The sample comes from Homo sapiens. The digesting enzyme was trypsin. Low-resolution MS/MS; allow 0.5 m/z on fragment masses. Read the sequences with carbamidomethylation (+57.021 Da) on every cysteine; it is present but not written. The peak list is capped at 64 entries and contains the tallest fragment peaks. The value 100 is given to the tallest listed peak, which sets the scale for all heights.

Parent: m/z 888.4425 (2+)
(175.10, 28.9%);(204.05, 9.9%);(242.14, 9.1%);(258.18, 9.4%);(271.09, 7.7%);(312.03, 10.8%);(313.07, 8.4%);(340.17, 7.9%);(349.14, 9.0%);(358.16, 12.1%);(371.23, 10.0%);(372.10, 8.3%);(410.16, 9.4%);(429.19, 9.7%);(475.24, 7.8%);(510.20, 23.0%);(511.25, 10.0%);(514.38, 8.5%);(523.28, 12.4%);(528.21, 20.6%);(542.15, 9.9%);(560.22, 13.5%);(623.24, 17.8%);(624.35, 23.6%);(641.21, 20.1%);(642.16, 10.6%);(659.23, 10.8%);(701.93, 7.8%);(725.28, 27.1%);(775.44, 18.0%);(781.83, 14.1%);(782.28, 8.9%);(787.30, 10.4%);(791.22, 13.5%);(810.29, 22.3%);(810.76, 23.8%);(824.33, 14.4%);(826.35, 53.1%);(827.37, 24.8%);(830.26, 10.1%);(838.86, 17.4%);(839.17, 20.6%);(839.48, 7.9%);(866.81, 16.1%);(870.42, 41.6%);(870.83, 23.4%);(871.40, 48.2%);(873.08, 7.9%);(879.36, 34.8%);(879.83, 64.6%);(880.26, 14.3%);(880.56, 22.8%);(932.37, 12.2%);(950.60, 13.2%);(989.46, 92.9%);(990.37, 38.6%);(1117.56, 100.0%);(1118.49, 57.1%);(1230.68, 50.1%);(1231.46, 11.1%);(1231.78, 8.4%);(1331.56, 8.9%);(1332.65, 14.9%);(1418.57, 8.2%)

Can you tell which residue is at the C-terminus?
R, that is, arginine.

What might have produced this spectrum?
VGGGSSTIKYTTTSSSSR, probability 99%

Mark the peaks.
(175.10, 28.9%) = y1;(204.05, 9.9%) = ?;(242.14, 9.1%) = ?;(258.18, 9.4%) = ?;(271.09, 7.7%) = b4;(312.03, 10.8%) = ?;(313.07, 8.4%) = ?;(340.17, 7.9%) = b5-18;(349.14, 9.0%) = y3;(358.16, 12.1%) = b5;(371.23, 10.0%) = ?;(372.10, 8.3%) = ?;(410.16, 9.4%) = ?;(429.19, 9.7%) = ?;(475.24, 7.8%) = ?;(510.20, 23.0%) = ?;(511.25, 10.0%) = ?;(514.38, 8.5%) = ?;(523.28, 12.4%) = y5;(528.21, 20.6%) = b7-18;(542.15, 9.9%) = ?;(560.22, 13.5%) = ?;(623.24, 17.8%) = ?;(624.35, 23.6%) = y6;(641.21, 20.1%) = ?;(642.16, 10.6%) = ?;(659.23, 10.8%) = b8;(701.93, 7.8%) = ?;(725.28, 27.1%) = y7;(775.44, 18.0%) = ?;(781.83, 14.1%) = y15^2+;(782.28, 8.9%) = ?;(787.30, 10.4%) = b9;(791.22, 13.5%) = ?;(810.29, 22.3%) = ?;(810.76, 23.8%) = ?;(824.33, 14.4%) = ?;(826.35, 53.1%) = y8;(827.37, 24.8%) = y8 iso1;(830.26, 10.1%) = ?;(838.86, 17.4%) = ?;(839.17, 20.6%) = y17^2+;(839.48, 7.9%) = ?;(866.81, 16.1%) = ?;(870.42, 41.6%) = ?;(870.83, 23.4%) = ?;(871.40, 48.2%) = ?;(873.08, 7.9%) = ?;(879.36, 34.8%) = ?;(879.83, 64.6%) = precursor-18^2+;(880.26, 14.3%) = ?;(880.56, 22.8%) = ?;(932.37, 12.2%) = ?;(950.60, 13.2%) = b10;(989.46, 92.9%) = y9;(990.37, 38.6%) = y9 iso1;(1117.56, 100.0%) = y10;(1118.49, 57.1%) = y10 iso1;(1230.68, 50.1%) = y11;(1231.46, 11.1%) = ?;(1231.78, 8.4%) = ?;(1331.56, 8.9%) = y12;(1332.65, 14.9%) = ?;(1418.57, 8.2%) = y13

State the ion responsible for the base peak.
Assignment for m/z 1117.56: y10, i.e. the last 10 residues (KYTTTSSSSR), charge 1+.